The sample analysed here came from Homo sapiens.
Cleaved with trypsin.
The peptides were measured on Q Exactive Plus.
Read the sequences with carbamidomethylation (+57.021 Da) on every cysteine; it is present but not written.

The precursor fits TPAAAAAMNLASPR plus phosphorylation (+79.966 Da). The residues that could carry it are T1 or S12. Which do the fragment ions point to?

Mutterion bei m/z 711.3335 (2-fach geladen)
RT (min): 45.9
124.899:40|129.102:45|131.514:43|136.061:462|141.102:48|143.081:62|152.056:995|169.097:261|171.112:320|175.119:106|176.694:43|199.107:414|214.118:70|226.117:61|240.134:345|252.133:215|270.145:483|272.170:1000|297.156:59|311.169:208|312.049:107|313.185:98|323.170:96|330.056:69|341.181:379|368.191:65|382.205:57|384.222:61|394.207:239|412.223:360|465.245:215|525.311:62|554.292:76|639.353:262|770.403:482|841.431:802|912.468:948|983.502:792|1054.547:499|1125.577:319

The modified residue is S12: TPAAAAAMNLAS[Phospho]PR. The signal assigned to b2 at 199.107, b3 at 270.145 and b4 at 341.181 is compatible with S12 and not with T1.

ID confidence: 99%
Peak annotations: 141.102 int. PA-CO; 143.081 int. AA; 169.097 int. PA; 171.112 a2; 175.119 y1; 199.107 b2; 214.118 int. AAA; 240.134 int. PAA; 252.133 b3-H2O; 270.145 b3; 272.170 y2; 311.169 int. PAAA; 313.185 a4; 323.170 b4-H2O; 341.181 b4; 382.205 int. PAAAA; 384.222 a5; 394.207 b5-H2O; 412.223 b5; 465.245 b6-H2O; 525.311 y5-H3PO4; 554.292 b7; 639.353 y6-H3PO4; 770.403 y7-H3PO4; 841.431 y8-H3PO4; 912.468 b10; 983.502 b11; 1054.547 y11-H3PO4; 1125.577 y12-H3PO4